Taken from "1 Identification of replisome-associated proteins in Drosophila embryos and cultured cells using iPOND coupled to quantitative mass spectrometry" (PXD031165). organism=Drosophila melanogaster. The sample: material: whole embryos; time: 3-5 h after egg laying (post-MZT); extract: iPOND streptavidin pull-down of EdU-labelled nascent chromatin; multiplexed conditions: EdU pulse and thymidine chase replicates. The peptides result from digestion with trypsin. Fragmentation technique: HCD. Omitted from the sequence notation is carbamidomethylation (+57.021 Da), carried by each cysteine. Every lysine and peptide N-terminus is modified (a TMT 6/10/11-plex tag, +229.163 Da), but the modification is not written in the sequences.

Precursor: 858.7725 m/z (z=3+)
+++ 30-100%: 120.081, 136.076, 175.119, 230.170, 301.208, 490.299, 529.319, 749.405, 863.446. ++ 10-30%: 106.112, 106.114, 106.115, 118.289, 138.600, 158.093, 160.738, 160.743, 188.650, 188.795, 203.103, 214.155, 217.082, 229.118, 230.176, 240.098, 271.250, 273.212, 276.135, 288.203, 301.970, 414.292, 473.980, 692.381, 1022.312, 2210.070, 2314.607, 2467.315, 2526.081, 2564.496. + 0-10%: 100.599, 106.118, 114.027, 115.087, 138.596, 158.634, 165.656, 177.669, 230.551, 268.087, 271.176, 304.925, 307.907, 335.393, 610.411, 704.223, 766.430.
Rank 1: ALDYGNVTENFFQQLDTTIR
Confidence: 0.90
Modifications: only the fixed ones
Monoisotopic mass: 2573.2965 Da
Precursor error: -0.3 ppm
Intensity explained: 61%
Cleavages seen: 9 of 19
Source protein: Condensin complex subunit 2 (barr, P91663)
Order not fixed by the main ion series: V7-D16
Peak annotations: immonium F at 120.08, immonium Y at 136.08, y1-NH3+ at 158.09, y1+ at 175.12, internal TT at 203.10, internal DT at 217.08, internal LD at 229.12, intact tag at 230.17, y2-NH3+ at 271.18, a1+ at 273.21, internal FQ at 276.14, y2+ at 288.20, b1+ at 301.21, b2+ at 414.29, y4+ at 490.30, b3+ at 529.32, b4+ at 692.38, b5+ at 749.41, b6+ at 863.45